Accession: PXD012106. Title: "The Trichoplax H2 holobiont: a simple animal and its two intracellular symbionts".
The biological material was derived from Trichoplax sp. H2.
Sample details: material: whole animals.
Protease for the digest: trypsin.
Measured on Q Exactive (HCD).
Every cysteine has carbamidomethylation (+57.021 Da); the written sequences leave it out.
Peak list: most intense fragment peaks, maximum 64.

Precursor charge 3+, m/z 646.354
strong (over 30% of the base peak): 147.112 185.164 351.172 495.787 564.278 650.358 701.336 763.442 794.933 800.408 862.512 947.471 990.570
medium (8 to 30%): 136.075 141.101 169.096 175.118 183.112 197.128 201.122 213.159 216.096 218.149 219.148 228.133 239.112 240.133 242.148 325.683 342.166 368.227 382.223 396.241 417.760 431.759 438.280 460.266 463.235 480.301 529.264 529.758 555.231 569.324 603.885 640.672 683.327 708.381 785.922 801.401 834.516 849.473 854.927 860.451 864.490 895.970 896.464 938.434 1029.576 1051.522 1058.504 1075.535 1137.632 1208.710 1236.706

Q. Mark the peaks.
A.
m/z 147.112: y1
m/z 218.149: y2
m/z 463.235: y4
m/z 564.278: y5
m/z 701.336: y6
m/z 351.172: y6^2
m/z 800.408: y7
m/z 947.471: y8
m/z 1075.535: y9
m/z 169.096: b2
m/z 438.280: b4
m/z 650.358: b6
m/z 325.683: b6^2
m/z 763.442: b7
m/z 382.223: b7^2
m/z 862.512: b8
m/z 431.759: b8^2
m/z 990.570: b9
m/z 495.787: b9^2
m/z 1137.632: b10
m/z 569.324: b10^2
m/z 1236.706: b11
m/z 794.933: b14^2
m/z 860.451: b15^2
m/z 895.970: b16^2
m/z 201.122: y2-NH3
m/z 683.327: y6-H2O
m/z 342.166: y6-H2O^2
m/z 1058.504: y9-NH3
m/z 529.264: y9-H2O^2
m/z 529.758: y9-NH3^2
m/z 785.922: b14-H2O^2
m/z 141.101: a2
m/z 834.516: a8
m/z 1208.710: a11
m/z 640.672: precursor-NH3^3
m/z 185.164: int. LV-CO
m/z 213.159: int. LV
m/z 216.096: int. TN
m/z 228.133: int. VQ
m/z 239.112: int. HT
m/z 896.464: b16^2 M+1

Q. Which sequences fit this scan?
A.
- APIRPDLVQFVHTNMAK, 0.99